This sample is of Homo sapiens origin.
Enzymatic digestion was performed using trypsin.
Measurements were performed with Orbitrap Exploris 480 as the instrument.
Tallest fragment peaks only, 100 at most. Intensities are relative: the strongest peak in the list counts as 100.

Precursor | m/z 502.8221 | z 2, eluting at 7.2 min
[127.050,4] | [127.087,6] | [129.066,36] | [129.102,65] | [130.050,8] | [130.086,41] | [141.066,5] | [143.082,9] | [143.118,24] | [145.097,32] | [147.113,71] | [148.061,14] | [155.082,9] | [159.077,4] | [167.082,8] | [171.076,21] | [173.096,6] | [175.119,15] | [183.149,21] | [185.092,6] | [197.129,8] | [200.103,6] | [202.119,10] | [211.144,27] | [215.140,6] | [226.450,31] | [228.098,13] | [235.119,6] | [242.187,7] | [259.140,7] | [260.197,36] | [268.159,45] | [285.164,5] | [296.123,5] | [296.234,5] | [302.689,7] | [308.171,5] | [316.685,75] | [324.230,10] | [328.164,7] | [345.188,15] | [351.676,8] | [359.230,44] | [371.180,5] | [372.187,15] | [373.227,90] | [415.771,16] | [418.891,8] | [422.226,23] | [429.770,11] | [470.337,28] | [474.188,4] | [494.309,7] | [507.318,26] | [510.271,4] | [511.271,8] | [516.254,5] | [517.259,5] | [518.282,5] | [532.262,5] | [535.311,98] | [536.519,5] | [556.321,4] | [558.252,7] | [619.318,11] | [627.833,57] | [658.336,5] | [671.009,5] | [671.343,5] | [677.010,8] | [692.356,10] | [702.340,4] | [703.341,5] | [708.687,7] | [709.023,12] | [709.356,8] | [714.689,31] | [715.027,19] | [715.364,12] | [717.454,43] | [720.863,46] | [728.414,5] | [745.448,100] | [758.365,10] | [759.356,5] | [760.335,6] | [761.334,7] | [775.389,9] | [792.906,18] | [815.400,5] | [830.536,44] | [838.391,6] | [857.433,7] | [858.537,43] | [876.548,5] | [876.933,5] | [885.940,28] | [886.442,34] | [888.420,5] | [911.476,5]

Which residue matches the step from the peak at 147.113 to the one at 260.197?
The interval measures 113.084 and matches leucine or isoleucine (L/I), residue mass 113.084.

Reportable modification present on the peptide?
Modifications to report: none.

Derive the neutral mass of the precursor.
It is 1003.630 Da, since (m/z − 1.00728) × 2 gives that value.

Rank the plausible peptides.
RQHLPLIK
Confidence in the match: 0.98

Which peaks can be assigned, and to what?
129.102: y1-H2O; 130.086: y1-NH3; 147.113: y1; 242.187: y2-H2O; 260.197: y2; 268.159: b4²⁺; 285.164: b2; 308.171: b5-NH3²⁺; 316.685: b5²⁺; 324.230: int. LPL; 373.227: b6²⁺; 422.226: b3; 429.770: b7²⁺; 470.337: y4; 494.309: parent-NH3²⁺; 507.318: a4; 518.282: b4-NH3; 535.311: b4; 717.454: a6; 728.414: b6-NH3; 745.448: b6; 830.536: a7; 858.537: b7

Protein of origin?
Fibrinogen alpha chain (FGA, P02671), residues 218 to 225.

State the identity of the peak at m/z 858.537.
The peak at m/z 858.537 belongs to b7, i.e. the first 7 residues (RQHLPLI), charge 1+.